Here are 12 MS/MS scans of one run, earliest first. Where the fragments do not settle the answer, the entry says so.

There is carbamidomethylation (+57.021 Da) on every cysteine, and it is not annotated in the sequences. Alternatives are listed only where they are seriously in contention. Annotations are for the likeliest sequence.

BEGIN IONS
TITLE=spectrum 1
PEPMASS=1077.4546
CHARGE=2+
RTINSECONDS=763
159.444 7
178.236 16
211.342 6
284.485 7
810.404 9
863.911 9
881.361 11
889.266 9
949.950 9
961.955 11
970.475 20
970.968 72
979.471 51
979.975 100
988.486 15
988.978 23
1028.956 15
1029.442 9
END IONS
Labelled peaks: none
Likeliest peptide: no confident match
Neutral mass: 2152.895 Da

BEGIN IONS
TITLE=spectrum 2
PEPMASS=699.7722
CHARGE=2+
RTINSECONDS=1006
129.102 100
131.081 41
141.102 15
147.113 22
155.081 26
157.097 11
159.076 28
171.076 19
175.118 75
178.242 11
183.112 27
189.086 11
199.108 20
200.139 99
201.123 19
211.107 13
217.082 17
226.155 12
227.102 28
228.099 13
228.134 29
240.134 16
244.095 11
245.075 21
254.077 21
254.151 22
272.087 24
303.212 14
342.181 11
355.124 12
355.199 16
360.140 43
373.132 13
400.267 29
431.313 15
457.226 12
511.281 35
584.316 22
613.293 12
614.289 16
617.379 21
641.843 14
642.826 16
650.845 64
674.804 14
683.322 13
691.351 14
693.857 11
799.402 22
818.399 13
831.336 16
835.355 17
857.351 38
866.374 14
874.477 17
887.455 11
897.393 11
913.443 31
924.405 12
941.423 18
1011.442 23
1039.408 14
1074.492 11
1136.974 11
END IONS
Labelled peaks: none
Likeliest peptide: unknown
Neutral mass: 1397.530 Da

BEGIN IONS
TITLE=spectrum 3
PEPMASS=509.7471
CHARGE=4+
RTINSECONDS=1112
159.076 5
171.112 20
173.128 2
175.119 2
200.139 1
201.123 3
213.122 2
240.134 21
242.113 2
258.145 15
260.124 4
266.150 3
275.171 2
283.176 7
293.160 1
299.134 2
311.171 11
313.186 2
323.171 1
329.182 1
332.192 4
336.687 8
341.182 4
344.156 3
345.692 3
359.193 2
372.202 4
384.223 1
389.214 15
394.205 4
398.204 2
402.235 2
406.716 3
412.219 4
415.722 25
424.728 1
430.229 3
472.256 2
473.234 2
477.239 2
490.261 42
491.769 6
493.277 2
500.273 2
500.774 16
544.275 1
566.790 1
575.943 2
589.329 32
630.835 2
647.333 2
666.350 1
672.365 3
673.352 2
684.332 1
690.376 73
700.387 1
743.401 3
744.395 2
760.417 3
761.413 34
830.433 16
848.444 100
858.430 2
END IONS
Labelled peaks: none
Likeliest peptide: no reliable match
Neutral mass: 2034.959 Da
Part of the spectrum fits: GLSATVTGGQK (2+), giving b2+ 171.112, b3+ 258.145, y2+ 275.171, b4+ 329.182, y3+ 332.192, y4+ 389.214, b5+ 430.229, y5+ 490.261, y6+ 589.329, y7+ 690.376, y8+ 761.413, y9+ 848.444

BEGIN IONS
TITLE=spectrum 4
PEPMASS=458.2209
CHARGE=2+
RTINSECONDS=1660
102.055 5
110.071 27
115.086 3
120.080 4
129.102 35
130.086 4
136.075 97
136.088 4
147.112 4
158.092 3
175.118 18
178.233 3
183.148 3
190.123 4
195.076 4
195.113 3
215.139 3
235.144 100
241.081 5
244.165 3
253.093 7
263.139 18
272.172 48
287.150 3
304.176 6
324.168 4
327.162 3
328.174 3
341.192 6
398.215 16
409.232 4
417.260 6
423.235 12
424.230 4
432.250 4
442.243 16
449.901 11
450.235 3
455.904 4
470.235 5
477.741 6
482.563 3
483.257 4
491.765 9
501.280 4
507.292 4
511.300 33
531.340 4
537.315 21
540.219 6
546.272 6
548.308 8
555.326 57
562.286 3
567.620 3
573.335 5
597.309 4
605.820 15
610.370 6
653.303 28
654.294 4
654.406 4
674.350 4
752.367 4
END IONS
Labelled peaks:
175.118,y1+ +R
272.172,y2+ +P
540.219,y4+ +TS(ph)
653.303,y5+ +L
752.367,y6+ +V
263.139,b2+ +YV
158.092,y1-NH3+
341.192,y3-H3PO4+
442.243,y4-H3PO4+
555.326,y5-H3PO4+
235.144,a2+
409.232,parent-H3PO4++
215.139,internal-LT
136.075,immonium Y
Likeliest peptide: YVLTS(ph)PR, probability 0.95
Formula: C38H63N10O14P
Bond coverage: 5 of 6
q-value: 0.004
Neutral mass: 914.427 Da

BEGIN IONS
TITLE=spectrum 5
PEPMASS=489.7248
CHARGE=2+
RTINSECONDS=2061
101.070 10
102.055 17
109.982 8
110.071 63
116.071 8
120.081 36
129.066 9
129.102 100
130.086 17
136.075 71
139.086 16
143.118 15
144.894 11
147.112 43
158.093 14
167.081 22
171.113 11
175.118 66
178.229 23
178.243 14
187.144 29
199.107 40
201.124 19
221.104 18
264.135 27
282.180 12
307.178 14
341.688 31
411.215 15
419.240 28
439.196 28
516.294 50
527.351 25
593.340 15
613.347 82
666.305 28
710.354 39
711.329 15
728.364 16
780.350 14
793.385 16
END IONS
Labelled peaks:
175.118,y1+ +R
419.240,y3+ +PF
516.294,y4+ +P
613.347,y5+ +P
307.178,y5++
780.350,y6+ +S(ph)
439.196,y7++ +P
199.107,b2+ +TP
158.093,y1-NH3+
341.688,y6-H3PO4++
171.113,a2+
120.081,immonium F
Likeliest peptide: TPS(ph)PPPFR, probability 0.95
Formula: C42H64N11O14P
Bond coverage: 6 of 7
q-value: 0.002
Neutral mass: 977.435 Da

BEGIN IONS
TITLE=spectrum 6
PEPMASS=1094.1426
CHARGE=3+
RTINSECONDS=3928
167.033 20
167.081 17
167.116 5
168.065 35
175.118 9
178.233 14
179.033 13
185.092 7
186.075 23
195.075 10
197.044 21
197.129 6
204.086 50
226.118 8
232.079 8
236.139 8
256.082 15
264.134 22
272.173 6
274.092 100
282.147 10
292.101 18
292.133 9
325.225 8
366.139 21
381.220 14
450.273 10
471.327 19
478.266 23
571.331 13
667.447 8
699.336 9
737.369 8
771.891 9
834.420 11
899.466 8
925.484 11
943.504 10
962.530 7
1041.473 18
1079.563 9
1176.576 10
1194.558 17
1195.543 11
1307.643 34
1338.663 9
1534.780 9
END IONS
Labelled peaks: none
Likeliest peptide: unassigned
Neutral mass: 3279.406 Da

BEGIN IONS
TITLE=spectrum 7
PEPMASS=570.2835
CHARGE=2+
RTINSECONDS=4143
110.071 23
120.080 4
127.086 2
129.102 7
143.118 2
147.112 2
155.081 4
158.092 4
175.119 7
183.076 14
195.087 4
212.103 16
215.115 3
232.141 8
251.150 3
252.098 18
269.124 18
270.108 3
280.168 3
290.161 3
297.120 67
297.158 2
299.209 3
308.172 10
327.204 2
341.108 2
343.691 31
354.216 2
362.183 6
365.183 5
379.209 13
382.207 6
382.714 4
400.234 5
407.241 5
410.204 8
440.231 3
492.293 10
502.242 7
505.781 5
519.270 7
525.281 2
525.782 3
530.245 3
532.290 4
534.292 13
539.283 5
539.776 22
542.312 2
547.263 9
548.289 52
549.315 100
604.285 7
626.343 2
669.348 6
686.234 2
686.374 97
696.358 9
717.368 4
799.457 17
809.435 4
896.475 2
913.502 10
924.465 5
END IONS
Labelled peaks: none
Likeliest peptide: unknown
Neutral mass: 1138.552 Da

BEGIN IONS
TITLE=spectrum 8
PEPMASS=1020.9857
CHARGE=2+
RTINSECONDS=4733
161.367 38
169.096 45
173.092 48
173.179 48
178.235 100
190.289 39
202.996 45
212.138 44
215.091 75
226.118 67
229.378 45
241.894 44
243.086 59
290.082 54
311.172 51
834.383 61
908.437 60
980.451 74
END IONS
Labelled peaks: none
Likeliest peptide: none found
Neutral mass: 2039.957 Da

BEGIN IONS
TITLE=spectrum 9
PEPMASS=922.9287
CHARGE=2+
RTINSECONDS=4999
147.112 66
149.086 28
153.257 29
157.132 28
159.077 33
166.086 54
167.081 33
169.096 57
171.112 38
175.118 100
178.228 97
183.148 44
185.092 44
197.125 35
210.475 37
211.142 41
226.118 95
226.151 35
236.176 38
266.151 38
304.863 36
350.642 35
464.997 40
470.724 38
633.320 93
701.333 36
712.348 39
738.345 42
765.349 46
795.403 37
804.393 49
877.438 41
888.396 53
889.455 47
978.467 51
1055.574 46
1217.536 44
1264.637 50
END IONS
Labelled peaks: none
Likeliest peptide: no peptide assigned
Neutral mass: 1843.843 Da

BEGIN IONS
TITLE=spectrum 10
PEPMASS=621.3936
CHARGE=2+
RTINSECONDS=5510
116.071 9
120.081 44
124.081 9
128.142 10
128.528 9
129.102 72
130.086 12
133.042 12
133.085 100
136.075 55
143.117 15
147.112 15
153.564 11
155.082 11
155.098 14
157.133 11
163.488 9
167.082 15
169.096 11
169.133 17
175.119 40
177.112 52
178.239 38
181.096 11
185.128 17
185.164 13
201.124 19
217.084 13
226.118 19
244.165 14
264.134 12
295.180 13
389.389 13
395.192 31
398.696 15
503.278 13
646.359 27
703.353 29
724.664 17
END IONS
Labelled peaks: none
Likeliest peptide: none found
Neutral mass: 1240.773 Da

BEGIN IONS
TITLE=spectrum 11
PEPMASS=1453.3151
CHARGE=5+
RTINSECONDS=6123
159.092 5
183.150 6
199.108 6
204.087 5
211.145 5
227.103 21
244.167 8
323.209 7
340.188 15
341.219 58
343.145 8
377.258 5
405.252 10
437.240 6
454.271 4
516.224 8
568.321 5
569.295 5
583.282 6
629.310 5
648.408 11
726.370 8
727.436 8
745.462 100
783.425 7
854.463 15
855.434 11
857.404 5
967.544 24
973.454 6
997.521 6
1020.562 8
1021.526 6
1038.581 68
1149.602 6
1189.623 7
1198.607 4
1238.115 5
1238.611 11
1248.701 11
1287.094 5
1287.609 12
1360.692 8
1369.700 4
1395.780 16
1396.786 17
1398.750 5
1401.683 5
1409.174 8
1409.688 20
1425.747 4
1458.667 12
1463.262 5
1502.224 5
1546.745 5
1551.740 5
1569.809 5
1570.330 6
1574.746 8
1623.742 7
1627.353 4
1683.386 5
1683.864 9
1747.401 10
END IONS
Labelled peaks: none
Likeliest peptide: no peptide assigned
Neutral mass: 7261.539 Da

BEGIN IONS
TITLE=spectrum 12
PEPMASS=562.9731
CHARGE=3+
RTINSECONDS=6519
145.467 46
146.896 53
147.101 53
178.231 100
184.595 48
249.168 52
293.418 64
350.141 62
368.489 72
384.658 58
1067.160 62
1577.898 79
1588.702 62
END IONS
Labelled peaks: none
Likeliest peptide: no peptide assigned
Neutral mass: 1685.897 Da

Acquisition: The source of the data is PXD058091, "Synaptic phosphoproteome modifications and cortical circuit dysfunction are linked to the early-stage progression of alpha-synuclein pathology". The sample is from Mus musculus. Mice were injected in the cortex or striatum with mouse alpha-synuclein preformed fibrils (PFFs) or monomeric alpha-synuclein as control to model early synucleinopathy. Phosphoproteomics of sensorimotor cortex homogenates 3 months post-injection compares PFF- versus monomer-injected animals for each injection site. Cortex homogenized in ammonium bicarbonate with inhibitors, acetone precipitated, reduced/alkylated (iodoethanol), barocycler trypsin digestion, C18 desalting, PolyMAC phosphopeptide enrichment; nanoLC C18 160-min gradient, Orbitrap Fusion Lumos DDA HCD. Conditions of this sample: strain: C57; material: sensorimotor cortex homogenate; treatment: alpha-synuclein preformed fibrils; time: 3 months post-injection; extract: phosphopeptide enrichment (PolyMAC). The protease used was trypsin. Fragment spectra were generated by HCD and measured on Orbitrap Fusion Lumos.